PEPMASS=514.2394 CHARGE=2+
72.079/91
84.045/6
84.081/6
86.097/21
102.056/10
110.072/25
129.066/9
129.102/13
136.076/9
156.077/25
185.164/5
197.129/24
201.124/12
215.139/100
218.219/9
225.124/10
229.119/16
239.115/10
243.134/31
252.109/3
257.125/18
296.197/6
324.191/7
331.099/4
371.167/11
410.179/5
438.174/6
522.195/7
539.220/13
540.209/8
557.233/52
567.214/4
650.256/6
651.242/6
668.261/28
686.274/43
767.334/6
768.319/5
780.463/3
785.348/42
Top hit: EIVEGENHT [99%]
Modified residues: none | Molecular formula: C42H66N12O18 | Precursor error: +2.4 ppm | Intensity explained: 80% | Bonds covered: 5 of 8 | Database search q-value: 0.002 | Observed mass: 1026.464 Da | Order not shown by the fragments: E1-I2, G5-E6, H8-T9
Peak labels: 257.125 [y2], 371.167 [y3], 557.233 [y5], 686.274 [y6], 785.348 [y7], 243.134 [b2], 239.115 [y2-H2O], 539.220 [y5-H2O], 540.209 [y5-NH3], 668.261 [y6-H2O], 767.334 [y7-H2O], 768.319 [y7-NH3], 225.124 [b2-H2O], 324.191 [b3-H2O], 102.056 [a1], 215.139 [a2], 201.124 [internal-VE-CO], 229.119 [internal-VE], 252.109 [internal-NH], 438.174 [internal-GENH], 72.079 [immonium V], 84.045 [immonium E-H2O], 86.097 [immonium L/I], 110.072 [immonium H]

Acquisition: Material from Homo sapiens was analysed. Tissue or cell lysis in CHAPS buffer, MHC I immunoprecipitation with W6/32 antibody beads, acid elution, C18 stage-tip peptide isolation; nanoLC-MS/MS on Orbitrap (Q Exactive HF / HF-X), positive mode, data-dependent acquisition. Recorded for this sample: extract: MHC class I immunoprecipitated peptides. Digestion protocol: none (no protease).